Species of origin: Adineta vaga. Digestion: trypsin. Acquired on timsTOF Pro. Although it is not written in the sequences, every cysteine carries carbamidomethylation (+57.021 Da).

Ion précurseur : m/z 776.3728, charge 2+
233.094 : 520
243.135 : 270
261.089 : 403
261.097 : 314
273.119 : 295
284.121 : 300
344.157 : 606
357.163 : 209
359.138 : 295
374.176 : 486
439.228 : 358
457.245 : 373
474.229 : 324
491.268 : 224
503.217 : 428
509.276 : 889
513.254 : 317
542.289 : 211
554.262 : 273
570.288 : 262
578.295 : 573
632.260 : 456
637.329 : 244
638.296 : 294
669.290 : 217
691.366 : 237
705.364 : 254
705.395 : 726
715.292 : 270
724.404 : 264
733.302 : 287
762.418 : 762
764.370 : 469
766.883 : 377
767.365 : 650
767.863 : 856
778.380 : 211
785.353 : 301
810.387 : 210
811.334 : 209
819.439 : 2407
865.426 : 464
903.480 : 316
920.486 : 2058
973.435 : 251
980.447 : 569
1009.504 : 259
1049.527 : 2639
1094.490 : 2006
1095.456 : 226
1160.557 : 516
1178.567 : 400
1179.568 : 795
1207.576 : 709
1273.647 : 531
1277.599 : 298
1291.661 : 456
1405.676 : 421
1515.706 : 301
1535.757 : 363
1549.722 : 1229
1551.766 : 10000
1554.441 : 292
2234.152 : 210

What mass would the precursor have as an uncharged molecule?
Neutral mass: 1550.731 Da; formula: (m/z − 1.00728) × 2.

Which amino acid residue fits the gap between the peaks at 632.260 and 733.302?
That is a gap of 101.042, so it matches threonine (T) (residue mass 101.048).

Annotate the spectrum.
y4	509.276
y6	705.395
y7	762.418
y8	819.439
y9	920.486
y10	1049.527
y11	1178.567
y12	1291.661
b2	261.089
b3	374.176
b4	503.217
b5	632.260
b6	733.302
y4-H2O	491.268
y11-H2O	1160.557
y12-H2O	1273.647
y12-H2O 2+	637.329
y13-NH3	1405.676
b6-H2O	715.292
a2	233.094
precursor-H2O 2+	767.365
precursor-NH3 2+	767.863

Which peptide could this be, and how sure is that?
EMLEETGGPVNFTK (0.99)

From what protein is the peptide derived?
EF-hand domain-containing protein (EDS130_LOCUS27102, A0A814YUN9, Adineta ricciae), residues 67 to 80; number of other genes with the same peptide: 1.

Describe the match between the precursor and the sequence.
From the calculated m/z, 776.3716, an error of +1.5 ppm follows.

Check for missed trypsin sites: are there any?
None.